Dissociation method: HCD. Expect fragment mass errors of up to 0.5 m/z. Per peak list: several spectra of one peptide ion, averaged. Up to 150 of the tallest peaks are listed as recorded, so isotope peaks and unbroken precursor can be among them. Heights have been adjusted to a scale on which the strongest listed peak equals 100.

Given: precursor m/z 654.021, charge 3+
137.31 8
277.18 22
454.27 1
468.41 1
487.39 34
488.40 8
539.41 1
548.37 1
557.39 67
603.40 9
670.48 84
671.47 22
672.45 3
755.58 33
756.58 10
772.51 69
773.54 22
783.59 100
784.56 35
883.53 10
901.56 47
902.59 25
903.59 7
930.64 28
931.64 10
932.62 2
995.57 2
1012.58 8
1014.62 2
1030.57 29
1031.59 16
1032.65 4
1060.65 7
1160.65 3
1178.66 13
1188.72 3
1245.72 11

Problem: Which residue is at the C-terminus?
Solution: Arginine, R.

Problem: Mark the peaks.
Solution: y4 at 487.39, y7 at 772.51, y8 at 901.56, y9 at 1030.57, b5 at 557.39, b6 at 670.48, b7 at 783.59, b8 at 930.64, b10 at 1188.72, b11 at 1245.72, y8-H2O at 883.53, y9-H2O at 1012.58, y10-NH3 at 1160.65, b5-H2O at 539.41, a7 or y7-NH3 at 755.58, y4 isotope at 488.40, b6 isotope at 671.47, y7 isotope at 773.54, b7 isotope at 784.56, b8 isotope at 931.64, y9 isotope at 1031.59

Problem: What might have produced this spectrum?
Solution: RTALDLIFEEGLDNVVR (confidence 0.99)

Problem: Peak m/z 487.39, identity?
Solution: The signal at m/z 487.39 corresponds to y4, namely the last 4 residues (NVVR), charge 1+.